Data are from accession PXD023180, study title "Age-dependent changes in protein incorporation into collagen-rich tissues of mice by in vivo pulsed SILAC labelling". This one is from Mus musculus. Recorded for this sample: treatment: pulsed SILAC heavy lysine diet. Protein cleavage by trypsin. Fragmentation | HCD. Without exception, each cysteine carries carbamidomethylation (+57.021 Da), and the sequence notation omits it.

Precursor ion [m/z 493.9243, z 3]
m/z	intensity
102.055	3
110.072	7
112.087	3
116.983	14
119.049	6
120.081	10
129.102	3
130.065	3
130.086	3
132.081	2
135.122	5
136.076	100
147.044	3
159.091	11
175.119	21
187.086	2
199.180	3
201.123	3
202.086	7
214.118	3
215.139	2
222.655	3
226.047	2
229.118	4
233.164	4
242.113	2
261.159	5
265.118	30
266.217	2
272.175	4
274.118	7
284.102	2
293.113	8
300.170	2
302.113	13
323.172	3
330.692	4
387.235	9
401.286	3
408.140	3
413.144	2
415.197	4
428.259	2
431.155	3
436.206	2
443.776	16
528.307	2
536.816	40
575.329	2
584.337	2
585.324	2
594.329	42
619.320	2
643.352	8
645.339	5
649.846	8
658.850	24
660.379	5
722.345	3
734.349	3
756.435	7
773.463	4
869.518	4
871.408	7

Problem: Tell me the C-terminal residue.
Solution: Arginine (R).

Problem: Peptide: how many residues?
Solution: Peptide length = 11 residues.

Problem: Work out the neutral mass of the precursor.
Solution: 1478.751 Da, i.e. (m/z − 1.00728) × 3.

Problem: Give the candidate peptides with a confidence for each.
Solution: YEDWLLSEIRR
ID confidence: confident
Close rivals: nothing close

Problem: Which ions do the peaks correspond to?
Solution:
102.055	imm. E
112.087	imm. R-NH3
136.076	imm. Y
159.091	imm. W
175.119	y1
201.123	LS internal
222.655	y3++
265.118	a2
272.175	WL-CO internal
274.118	DW-CO internal
293.113	b2
300.170	WL internal
302.113	DW internal
330.692	y5++
387.235	y6++
408.140	b3
413.144	EDW-H2O internal
415.197	DWL internal
431.155	EDW internal
443.776	y7++
528.307	y8-NH3++
536.816	y8++
585.324	y9-H2O++
594.329	y9++
643.352	y5-NH3
649.846	y10-H2O++
658.850	y10++
660.379	y5
756.435	y6-NH3
773.463	y6
869.518	y7-NH3

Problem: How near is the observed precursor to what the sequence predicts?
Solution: Expected m/z 493.9245; deviation -0.5 ppm.

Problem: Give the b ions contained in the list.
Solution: b2 and b3.

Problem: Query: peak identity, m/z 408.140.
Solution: The peak at m/z 408.140 is the ion b3, which here means the first 3 residues (YED), charge 1+.

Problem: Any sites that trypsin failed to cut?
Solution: Missed after R10; count 1.